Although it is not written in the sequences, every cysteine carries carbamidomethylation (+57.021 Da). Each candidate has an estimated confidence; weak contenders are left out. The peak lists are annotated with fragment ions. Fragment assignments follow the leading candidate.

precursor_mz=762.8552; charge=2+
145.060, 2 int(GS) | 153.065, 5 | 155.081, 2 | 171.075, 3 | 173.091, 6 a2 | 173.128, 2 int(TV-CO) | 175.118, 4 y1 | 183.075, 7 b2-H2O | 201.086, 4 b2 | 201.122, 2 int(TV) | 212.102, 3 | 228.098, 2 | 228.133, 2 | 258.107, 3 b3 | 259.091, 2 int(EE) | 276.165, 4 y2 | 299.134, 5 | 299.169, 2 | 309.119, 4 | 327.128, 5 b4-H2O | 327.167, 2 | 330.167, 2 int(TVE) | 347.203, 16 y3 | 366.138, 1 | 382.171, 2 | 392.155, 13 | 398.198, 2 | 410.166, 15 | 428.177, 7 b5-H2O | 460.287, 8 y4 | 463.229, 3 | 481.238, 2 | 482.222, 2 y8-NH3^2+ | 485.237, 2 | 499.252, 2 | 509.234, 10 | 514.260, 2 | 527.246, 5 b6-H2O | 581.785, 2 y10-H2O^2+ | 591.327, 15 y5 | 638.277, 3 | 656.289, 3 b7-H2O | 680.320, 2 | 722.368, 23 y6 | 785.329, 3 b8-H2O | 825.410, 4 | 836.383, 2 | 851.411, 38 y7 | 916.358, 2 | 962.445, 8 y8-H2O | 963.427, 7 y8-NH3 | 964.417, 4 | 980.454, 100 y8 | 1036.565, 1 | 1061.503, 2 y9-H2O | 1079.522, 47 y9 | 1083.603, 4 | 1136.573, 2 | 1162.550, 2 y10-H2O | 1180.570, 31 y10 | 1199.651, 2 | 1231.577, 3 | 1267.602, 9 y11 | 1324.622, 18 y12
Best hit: EAGSTVEEMMIATR (confidence 99%)
Modifications: none; Molecular formula: C61H105N17O24S2; Calculated mass: 1523.6960 Da; Mass error: -0.1 ppm; From protein: Glutamyl-tRNA(Gln) amidotransferase subunit A (gatA1, A0A0D8FW34); Observed mass: 1523.696 Da

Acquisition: Biological source: Ferrimicrobium acidiphilum DSM 19497. Protease used: trypsin. Precursors were fragmented using HCD; instrument: Orbitrap Fusion.